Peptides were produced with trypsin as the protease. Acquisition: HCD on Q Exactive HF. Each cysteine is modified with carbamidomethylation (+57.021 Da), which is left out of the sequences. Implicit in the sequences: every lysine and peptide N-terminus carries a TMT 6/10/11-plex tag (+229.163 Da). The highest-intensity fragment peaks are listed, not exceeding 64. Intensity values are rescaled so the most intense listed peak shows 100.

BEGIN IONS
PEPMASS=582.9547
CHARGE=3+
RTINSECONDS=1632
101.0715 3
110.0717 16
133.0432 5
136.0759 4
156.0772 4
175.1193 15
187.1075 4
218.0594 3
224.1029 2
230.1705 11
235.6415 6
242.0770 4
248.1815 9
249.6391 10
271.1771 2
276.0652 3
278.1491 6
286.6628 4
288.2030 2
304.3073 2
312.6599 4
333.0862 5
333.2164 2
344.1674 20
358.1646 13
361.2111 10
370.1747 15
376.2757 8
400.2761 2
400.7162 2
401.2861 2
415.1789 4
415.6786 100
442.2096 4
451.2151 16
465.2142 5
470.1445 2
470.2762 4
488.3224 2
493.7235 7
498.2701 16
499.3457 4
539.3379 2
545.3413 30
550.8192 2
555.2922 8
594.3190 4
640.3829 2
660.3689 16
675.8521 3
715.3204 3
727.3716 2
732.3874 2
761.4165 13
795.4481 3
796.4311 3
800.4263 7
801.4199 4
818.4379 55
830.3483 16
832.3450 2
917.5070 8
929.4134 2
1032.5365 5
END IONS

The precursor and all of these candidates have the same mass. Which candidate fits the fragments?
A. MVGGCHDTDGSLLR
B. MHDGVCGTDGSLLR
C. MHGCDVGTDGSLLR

MHGCDVGTDGSLLR (C). Looking at matched b and y ions, we get 9 for A, 14 for B and 22 for C.

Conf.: confident
Identified fragments: 175.1193 -> y1 +R; 288.2030 -> y2 +L; 401.2861 -> y3 +L; 488.3224 -> y4 +S; 545.3413 -> y5 +G; 660.3689 -> y6 +D; 761.4165 -> y7 +T; 818.4379 -> y8 +G; 917.5070 -> y9 +V; 1032.5365 -> y10 +D; 361.2111 -> b1 +M; 498.2701 -> b2 +H; 249.6391 -> b2(2+); 555.2922 -> b3 +G; 278.1491 -> b3(2+); 715.3204 -> b4 +C; 358.1646 -> b4(2+); 830.3483 -> b5 +D; 415.6786 -> b5(2+); 929.4134 -> b6 +V; 465.2142 -> b6(2+); 493.7235 -> b7(2+) +G; 271.1771 -> y2-NH3; 800.4263 -> y8-H2O; 400.7162 -> y8-H2O(2+); 333.2164 -> a1; 470.2762 -> a2; 218.0594 -> int. GC; 276.0652 -> int. CD; 333.0862 -> int. GCD; 470.1445 -> int. HGCD; 110.0717 -> immonium H; 133.0432 -> immonium C(cam); 230.1705 -> cleaved tag